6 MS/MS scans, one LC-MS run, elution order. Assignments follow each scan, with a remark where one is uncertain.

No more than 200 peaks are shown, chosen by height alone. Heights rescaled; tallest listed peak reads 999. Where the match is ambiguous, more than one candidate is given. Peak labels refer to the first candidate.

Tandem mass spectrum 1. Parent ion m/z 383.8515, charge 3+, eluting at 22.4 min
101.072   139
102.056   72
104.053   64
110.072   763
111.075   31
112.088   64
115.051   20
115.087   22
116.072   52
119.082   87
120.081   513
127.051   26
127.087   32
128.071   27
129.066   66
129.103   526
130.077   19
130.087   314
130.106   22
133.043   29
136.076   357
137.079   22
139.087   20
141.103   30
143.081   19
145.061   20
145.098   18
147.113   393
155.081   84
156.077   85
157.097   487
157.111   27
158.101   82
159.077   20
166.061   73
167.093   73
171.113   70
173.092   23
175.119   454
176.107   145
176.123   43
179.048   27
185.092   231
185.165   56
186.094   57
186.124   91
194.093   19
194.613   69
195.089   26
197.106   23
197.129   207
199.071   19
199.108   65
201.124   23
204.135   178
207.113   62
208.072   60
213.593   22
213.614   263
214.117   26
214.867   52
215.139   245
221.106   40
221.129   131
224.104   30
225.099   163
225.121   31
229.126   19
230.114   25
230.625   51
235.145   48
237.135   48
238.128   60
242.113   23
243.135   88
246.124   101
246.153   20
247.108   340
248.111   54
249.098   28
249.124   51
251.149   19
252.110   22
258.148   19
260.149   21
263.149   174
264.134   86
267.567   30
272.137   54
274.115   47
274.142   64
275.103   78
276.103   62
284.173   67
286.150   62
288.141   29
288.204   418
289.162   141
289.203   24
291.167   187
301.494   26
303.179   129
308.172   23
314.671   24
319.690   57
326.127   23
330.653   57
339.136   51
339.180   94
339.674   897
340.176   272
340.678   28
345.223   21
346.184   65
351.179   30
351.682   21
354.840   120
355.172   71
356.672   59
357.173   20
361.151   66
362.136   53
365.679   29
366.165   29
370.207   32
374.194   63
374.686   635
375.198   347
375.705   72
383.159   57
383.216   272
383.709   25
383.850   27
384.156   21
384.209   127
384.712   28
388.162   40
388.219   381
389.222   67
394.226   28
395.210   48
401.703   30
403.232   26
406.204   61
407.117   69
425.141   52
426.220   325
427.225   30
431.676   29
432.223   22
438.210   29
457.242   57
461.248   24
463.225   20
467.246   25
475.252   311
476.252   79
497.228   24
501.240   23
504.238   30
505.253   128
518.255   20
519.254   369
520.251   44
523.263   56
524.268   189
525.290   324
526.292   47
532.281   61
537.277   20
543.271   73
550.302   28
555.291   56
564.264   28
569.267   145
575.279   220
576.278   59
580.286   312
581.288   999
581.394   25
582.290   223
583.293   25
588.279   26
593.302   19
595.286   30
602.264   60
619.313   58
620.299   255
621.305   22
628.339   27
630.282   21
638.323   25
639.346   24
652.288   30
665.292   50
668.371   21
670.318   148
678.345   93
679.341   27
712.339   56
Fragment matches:
immonium H: 110.072
immonium H 13C: 111.075
immonium R-NH3: 112.088
y1: 175.119
y1 13C: 176.123
a2: 197.106
b2: 225.099
b5^2+: 288.141
y2: 288.204
b3: 339.136
y9^3+: 354.840
y9^3+ 13C: 355.172
y6^2+: 356.672
y6^2+ 13C: 357.173
precursor^3+: 383.850
y3: 403.232
y7^2+: 406.204
b8^2+: 431.676
b4: 438.210
y8^2+: 463.225
y4-NH3: 501.240
y4: 518.255
b5: 575.279
b5 13C: 576.278
y6: 712.339
Candidate: SHNVHGDDIR
Certainty: 65%
Also possible: none close

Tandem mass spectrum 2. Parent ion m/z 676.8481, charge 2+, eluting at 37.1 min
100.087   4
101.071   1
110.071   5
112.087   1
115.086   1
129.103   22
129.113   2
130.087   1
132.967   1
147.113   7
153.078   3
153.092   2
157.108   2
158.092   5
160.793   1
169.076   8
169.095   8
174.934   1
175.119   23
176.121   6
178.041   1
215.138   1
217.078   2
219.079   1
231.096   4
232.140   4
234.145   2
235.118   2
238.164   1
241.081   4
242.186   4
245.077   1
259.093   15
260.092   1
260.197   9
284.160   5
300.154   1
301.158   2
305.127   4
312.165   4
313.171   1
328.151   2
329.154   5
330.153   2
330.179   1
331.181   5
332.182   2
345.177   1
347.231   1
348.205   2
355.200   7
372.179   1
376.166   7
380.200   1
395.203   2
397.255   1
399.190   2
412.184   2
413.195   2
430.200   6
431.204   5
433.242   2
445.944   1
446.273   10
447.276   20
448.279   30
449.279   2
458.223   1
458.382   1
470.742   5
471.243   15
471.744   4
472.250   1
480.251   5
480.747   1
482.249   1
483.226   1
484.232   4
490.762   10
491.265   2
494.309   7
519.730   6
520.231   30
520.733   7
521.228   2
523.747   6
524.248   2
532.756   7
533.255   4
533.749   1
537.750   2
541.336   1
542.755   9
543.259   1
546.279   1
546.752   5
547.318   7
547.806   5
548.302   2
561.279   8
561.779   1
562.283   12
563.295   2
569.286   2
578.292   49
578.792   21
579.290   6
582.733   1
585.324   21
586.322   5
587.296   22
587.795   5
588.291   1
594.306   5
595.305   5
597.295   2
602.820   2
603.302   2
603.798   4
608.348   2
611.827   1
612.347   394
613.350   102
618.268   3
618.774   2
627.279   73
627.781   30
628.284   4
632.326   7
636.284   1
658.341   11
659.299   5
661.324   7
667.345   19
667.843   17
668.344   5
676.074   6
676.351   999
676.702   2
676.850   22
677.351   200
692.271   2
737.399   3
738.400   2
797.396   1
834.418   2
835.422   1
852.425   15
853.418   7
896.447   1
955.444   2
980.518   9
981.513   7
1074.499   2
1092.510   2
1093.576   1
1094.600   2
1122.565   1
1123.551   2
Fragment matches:
immonium H: 110.071
y1-H2O: 129.103
y1-NH3: 130.087
y1: 147.113
a2: 231.096
b2-H2O: 241.081
y2-H2O: 242.186
b2: 259.093
y2: 260.197
b3: 372.179
y3: 397.255
y8-NH3^2+: 482.249
y8^2+: 490.762
y8^2+ 13C: 491.265
y4: 494.309
b9-H2O^2+: 537.750
b9^2+: 546.752
y10-H2O^2+: 602.820
y5: 608.348
y10^2+: 611.827
precursor-H2O^2+: 667.345
precursor-H2O^2+ 13C: 667.843
precursor-H2O^2+ 13C2: 668.344
precursor^2+: 676.351
precursor^2+ 13C: 676.850
y6: 737.399
y6 13C: 738.400
y7-H2O: 834.418
y7-H2O 13C: 835.422
y7: 852.425
b8: 955.444
y8: 980.518
Candidate: EEIKDENPHLK via the M+1 peak
Certainty: 90%
Also possible: none close
Modifications: none | Molecular formula: C58H94N16O21

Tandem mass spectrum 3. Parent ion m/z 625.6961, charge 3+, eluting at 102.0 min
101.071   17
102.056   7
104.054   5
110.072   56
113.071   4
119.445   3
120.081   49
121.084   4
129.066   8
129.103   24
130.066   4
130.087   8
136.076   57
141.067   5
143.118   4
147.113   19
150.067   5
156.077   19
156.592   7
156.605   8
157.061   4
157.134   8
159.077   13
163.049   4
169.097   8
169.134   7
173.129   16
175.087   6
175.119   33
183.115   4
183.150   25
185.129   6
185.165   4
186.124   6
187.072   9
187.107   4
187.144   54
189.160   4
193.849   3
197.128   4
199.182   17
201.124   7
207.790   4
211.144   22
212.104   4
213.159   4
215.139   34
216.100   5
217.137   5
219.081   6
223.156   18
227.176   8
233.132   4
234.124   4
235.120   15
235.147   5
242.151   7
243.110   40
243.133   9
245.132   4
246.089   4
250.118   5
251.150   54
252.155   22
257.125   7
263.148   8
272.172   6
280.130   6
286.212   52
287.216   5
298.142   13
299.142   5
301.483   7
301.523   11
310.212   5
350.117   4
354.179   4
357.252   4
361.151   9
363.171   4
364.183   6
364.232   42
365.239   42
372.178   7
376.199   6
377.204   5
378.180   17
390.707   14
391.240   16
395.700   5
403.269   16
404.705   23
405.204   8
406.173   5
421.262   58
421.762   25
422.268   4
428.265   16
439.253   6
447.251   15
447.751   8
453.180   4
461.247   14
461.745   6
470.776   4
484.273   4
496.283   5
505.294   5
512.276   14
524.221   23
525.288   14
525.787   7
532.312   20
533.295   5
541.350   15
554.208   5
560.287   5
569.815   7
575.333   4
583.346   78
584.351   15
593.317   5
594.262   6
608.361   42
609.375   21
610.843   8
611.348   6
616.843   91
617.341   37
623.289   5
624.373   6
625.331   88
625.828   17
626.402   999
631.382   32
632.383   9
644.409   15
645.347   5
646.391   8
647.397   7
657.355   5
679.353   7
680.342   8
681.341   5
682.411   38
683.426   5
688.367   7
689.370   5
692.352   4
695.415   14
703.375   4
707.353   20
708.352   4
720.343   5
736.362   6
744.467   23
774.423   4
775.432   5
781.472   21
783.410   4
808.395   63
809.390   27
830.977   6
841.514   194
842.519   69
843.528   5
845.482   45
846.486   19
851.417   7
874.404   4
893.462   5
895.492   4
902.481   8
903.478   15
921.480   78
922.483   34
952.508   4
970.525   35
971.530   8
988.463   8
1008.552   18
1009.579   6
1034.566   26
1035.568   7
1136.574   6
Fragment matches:
immonium Q: 101.071
immonium E: 102.056
immonium H: 110.072
y1-H2O: 129.103
y1-NH3: 130.087
y1: 147.113
a2: 187.144
b2-H2O: 197.128
y2-NH3: 201.124
b2: 215.139
int(PLV): 310.212
b7-H2O^2+: 395.700
y3: 403.269
b7^2+: 404.705
b7^2+ 13C: 405.204
y7^2+: 421.262
y7^2+ 13C: 421.762
b8^2+: 461.247
b8^2+ 13C: 461.745
y4: 532.312
int(PLVEK[Carbamidomethyl]): 624.373
y5: 631.382
y5 13C: 632.383
b6: 680.342
b6 13C: 681.341
int(PLVEK[Carbamidomethyl]A): 695.415
y6: 744.467
b7: 808.395
y14^2+: 830.977
y7: 841.514
y7 13C: 842.519
y7 13C2: 843.528
b8-H2O: 903.478
b8: 921.480
b8 13C: 922.483
b9: 1034.566
b9 13C: 1035.568
Candidate: TLAEHQQLIPLVEK[Carbamidomethyl]AK
Certainty: 75%
Also possible: none close

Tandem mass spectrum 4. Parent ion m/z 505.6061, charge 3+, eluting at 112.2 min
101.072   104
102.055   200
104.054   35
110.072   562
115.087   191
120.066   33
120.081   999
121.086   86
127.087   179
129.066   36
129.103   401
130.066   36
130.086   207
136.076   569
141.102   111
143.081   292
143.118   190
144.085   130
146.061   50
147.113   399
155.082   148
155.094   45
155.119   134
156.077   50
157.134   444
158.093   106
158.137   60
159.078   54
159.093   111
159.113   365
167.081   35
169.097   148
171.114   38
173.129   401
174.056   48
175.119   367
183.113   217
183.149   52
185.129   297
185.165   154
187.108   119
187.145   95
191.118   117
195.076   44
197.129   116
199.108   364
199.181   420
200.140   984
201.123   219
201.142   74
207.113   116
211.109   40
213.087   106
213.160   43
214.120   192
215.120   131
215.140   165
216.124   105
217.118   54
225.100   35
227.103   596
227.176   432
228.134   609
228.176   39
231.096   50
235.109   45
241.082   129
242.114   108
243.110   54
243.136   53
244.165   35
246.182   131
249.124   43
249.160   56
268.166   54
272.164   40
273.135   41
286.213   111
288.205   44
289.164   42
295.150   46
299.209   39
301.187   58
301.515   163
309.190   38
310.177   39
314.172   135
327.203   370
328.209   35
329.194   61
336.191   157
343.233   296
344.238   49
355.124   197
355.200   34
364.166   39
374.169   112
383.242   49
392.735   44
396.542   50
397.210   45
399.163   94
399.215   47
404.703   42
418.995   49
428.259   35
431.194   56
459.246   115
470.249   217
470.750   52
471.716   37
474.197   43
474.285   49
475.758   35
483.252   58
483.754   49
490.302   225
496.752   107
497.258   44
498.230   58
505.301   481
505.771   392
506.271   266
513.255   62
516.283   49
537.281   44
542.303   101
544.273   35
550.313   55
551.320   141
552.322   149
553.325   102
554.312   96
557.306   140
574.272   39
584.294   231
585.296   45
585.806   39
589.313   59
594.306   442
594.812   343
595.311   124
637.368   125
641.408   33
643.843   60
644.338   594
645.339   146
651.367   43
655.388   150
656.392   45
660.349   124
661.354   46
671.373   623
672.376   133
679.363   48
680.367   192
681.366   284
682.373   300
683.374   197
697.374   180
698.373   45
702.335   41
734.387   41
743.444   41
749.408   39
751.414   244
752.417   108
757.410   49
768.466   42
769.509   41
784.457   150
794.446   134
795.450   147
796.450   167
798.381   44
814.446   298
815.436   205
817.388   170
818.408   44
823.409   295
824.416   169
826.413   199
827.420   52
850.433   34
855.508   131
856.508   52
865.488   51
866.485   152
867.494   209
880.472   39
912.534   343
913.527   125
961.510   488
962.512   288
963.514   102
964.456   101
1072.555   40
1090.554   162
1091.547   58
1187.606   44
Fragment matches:
immonium E: 102.055
immonium H: 110.072
immonium F: 120.081
immonium F 13C: 121.086
y1-H2O: 129.103
y1-NH3: 130.086
y1: 147.113
a2: 200.140
a2 13C: 201.142
b2-NH3: 211.109
b2: 228.134
y2: 246.182
a3: 299.209
b3-H2O: 309.190
b3-NH3: 310.177
b3: 327.203
b3 13C: 328.209
int(PEF): 374.169
y3: 383.242
y11^3+: 396.542
int(SSSH): 399.163
y8-NH3^2+: 399.215
int(PEFG): 431.194
y5: 557.306
y11^2+: 594.306
y11^2+ 13C: 594.812
y11^2+ 13C2: 595.311
y12^2+: 643.843
y6: 644.338
y6 13C: 645.339
precursor^2+: 757.410
y8: 814.446
y9: 961.510
y9 13C: 962.512
y9 13C2: 963.514
y10: 1090.554
y11: 1187.606
Candidate: NLVPEFGISSSHVK via the M+1 peak
Certainty: 99%
Also possible: none close
Modifications: none | Molecular formula: C68H108N18O21

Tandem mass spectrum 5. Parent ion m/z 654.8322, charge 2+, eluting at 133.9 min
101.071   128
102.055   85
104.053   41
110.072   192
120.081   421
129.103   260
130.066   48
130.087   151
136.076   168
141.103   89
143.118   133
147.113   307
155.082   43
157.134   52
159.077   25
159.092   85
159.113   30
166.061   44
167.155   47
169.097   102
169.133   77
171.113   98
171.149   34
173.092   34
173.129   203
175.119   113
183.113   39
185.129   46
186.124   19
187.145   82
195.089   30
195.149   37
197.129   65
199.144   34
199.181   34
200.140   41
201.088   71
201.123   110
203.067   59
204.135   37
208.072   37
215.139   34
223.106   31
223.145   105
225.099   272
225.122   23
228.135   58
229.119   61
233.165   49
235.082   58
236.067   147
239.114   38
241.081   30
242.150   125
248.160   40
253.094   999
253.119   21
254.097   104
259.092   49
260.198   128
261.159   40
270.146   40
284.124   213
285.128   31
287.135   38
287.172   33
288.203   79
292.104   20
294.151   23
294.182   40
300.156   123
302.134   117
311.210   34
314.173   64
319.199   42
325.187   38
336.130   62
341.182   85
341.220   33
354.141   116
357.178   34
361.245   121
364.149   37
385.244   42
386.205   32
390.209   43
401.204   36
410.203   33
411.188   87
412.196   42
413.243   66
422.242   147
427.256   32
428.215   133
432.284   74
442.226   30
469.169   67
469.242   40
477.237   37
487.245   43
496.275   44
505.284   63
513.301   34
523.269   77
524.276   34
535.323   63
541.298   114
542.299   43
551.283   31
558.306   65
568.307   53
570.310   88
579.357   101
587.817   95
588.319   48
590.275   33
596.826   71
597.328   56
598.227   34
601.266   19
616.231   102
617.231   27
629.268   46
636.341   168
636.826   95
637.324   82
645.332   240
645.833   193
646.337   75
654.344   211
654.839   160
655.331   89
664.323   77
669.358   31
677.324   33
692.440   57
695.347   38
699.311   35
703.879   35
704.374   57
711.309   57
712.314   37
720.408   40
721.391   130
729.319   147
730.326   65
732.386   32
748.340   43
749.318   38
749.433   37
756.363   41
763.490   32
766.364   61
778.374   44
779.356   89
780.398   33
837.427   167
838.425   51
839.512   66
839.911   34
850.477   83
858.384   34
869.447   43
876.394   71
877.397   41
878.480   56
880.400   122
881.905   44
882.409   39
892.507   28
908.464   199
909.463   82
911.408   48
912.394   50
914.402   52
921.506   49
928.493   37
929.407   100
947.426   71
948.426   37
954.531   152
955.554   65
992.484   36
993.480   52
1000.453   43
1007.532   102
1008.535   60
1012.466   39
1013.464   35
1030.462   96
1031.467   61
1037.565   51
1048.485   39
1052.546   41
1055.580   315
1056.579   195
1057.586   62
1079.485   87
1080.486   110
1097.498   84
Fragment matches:
immonium H: 110.072
immonium F: 120.081
y1-H2O: 129.103
y1-NH3: 130.087
y1: 147.113
int(AT-H2O): 155.082
int(AT): 173.092
int(TI-CO): 187.145
int(TI-H2O): 197.129
int(TI): 215.139
a2: 225.099
int(FI-CO): 233.165
b2-H2O: 235.082
int(HT): 239.114
b2: 253.094
b2 13C: 254.097
y2: 260.198
int(FI): 261.159
b3-H2O: 336.130
b3: 354.141
y3: 361.245
int(TDF): 364.149
y4: 432.284
b4: 469.169
int(TDFI): 477.237
y5: 579.357
y10-H2O^2+: 587.817
y10-H2O^2+ 13C: 588.319
y10^2+: 596.826
y10^2+ 13C: 597.328
b5-H2O: 598.227
b5: 616.231
b5 13C: 617.231
precursor-H2O^2+: 645.332
precursor-H2O^2+ 13C: 645.833
precursor-H2O^2+ 13C2: 646.337
y6: 692.440
b6-H2O: 711.309
b6-H2O 13C: 712.314
b6: 729.319
b6 13C: 730.326
y7: 839.512
b7-H2O: 858.384
b7: 876.394
b7 13C: 877.397
b8-H2O: 929.407
b8: 947.426
b8 13C: 948.426
y8: 954.531
b9-H2O: 1030.462
b9-H2O 13C: 1031.467
y9-H2O: 1037.565
b9: 1048.485
y9: 1055.580
y9 13C: 1056.579
y9 13C2: 1057.586
Candidate: DHTDFIFATIK via the M+1 peak
Certainty: 90%
Also possible: none close
Modifications: none | Molecular formula: C61H90N14O18

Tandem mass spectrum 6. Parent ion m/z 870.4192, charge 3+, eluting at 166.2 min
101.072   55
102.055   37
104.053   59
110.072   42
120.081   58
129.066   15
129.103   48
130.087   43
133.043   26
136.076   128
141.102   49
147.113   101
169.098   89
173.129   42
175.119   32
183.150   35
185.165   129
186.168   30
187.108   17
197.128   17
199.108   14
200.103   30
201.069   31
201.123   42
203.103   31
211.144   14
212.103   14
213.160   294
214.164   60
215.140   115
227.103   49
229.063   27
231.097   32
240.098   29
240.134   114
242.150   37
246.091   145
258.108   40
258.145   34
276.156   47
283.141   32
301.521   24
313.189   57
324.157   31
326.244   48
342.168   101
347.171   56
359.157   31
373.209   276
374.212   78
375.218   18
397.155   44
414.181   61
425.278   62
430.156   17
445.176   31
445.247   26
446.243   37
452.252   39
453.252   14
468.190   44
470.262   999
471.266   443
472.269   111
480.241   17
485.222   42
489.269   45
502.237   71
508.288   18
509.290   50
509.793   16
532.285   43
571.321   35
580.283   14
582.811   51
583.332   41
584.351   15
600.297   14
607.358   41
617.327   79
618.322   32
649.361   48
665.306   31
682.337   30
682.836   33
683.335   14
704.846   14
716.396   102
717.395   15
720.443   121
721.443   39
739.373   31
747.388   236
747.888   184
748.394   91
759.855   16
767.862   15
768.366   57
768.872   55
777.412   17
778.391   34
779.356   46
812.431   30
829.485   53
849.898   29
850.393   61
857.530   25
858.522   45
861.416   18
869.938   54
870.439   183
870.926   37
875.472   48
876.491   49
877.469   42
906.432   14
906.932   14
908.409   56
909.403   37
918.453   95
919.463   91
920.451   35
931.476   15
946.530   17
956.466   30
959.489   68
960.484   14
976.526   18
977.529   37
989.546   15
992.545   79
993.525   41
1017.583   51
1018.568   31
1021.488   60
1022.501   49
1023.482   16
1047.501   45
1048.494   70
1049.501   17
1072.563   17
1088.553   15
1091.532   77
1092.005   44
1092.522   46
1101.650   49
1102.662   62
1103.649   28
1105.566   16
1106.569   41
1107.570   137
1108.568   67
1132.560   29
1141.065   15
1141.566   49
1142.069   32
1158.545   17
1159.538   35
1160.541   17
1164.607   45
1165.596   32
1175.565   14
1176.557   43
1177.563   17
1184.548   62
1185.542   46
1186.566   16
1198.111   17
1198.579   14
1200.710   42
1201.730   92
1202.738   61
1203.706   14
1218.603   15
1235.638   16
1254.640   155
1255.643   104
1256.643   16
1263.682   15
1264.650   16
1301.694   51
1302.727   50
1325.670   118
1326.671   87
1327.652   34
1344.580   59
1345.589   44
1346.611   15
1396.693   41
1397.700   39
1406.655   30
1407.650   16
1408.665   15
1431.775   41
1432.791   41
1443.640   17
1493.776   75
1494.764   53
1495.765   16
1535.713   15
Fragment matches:
immonium E: 102.055
immonium M: 104.053
immonium H: 110.072
y1-H2O: 129.103
y1-NH3: 130.087
immonium C(cam): 133.043
immonium Y: 136.076
y1: 147.113
a2: 173.129
y3^2+: 187.108
b2: 201.123
y2-H2O: 258.145
y2: 276.156
y5-H2O^2+: 324.157
y3: 373.209
y3 13C: 374.212
y3 13C2: 375.218
int(PEAM[Oxidation]): 445.176
y4-NH3: 485.222
y8-H2O^2+: 502.237
b5: 508.288
b10^2+: 509.290
b10^2+ 13C: 509.793
b11^2+: 582.811
b6: 607.358
b7: 720.443
b7 13C: 721.443
y6: 779.356
y7: 908.409
b9: 946.530
b10: 1017.583
y8: 1021.488
b11: 1164.607
y9: 1184.548
y9 13C: 1185.542
b12: 1263.682
y10: 1344.580
y10 13C: 1345.589
y11: 1443.640
Candidate: SILGHVLPEAM[Oxidation]VC[Carbamidomethyl]YLENYEPEK via the M+2 peak
Certainty: 99%
Also possible: none close
Modifications: oxidation on M11 and carbamidomethylation on C13 | Molecular formula: C116H179N27O37S2

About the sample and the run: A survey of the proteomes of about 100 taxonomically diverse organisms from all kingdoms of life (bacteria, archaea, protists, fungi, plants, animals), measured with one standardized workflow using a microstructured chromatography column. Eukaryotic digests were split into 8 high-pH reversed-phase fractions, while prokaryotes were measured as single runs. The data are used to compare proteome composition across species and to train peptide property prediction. The sample: organism: Gallus gallus; fraction: high-pH fraction 7. The peptides come from proteins digested with trypsin. Run on Q Exactive, fragmented with HCD.